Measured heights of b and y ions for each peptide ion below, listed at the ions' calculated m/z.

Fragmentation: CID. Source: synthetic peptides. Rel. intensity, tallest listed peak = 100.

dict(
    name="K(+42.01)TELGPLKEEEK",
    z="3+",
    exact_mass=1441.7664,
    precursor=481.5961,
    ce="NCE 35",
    peaks=[(147.1128, 3, "y1"), (257.6472, 33, "b4++"), (272.1605, 18, "b2"), (276.1554, 36, "y2"), (331.6714, 3, "y5++"), (334.6843, 2, "b6++"), (388.2134, 3, "y6++"), (401.2031, 13, "b3"), (405.1980, 3, "y3"), (436.7398, 14, "y7++"), (455.2738, 3, "b8++"), (465.2505, 21, "y8++"), (514.2872, 6, "b4"), (519.7951, 12, "b9++"), (521.7926, 45, "y9++"), (534.2406, 17, "y4"), (571.3086, 12, "b5"), (584.3164, 44, "b10++"), (586.3139, 67, "y10++"), (636.8377, 100, "y11++"), (648.8377, 12, "b11++"), (662.3356, 11, "y5"), (668.3614, 2, "b6"), (775.4196, 3, "y6"), (781.4454, 7, "b7"), (872.4724, 3, "y7"), (909.5404, 3, "b8"), (929.4938, 4, "y8"), (1038.5830, 2, "b9"), (1042.5779, 1, "y9")]
)

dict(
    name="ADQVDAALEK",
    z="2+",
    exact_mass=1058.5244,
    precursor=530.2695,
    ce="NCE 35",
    peaks=[(187.0713, 6, "b2"), (276.1554, 7, "y2"), (315.1299, 27, "b3"), (389.2395, 14, "y3"), (414.1983, 26, "b4"), (437.2375, 47, "y8++"), (460.2766, 19, "y4"), (494.7509, 17, "y9++"), (600.2624, 7, "b6"), (646.3406, 100, "y6"), (671.2995, 9, "b7"), (745.4091, 57, "y7"), (784.3835, 7, "b8"), (873.4677, 13, "y8"), (913.4261, 10, "b9")]
)

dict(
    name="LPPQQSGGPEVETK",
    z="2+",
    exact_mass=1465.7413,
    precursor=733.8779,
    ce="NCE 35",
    peaks=[(211.1441, 1, "b2"), (248.1605, 3, "y2"), (377.2031, 3, "y3"), (408.7085, 2, "y8++"), (436.2554, 2, "b4"), (476.2715, 4, "y4"), (564.3140, 6, "b5"), (605.3141, 2, "y5"), (628.8095, 64, "y12++"), (651.3461, 5, "b6"), (677.3359, 100, "y13++"), (702.3668, 5, "y6"), (708.3675, 5, "b7"), (759.3883, 3, "y7"), (765.3890, 2, "b8"), (816.4098, 8, "y8"), (862.4418, 3, "b9"), (903.4418, 11, "y9"), (991.4843, 4, "b10"), (1031.5004, 6, "y10"), (1090.5527, 5, "b11"), (1159.5590, 2, "y11"), (1219.5953, 7, "b12"), (1256.6117, 38, "y12"), (1320.6431, 2, "b13")]
)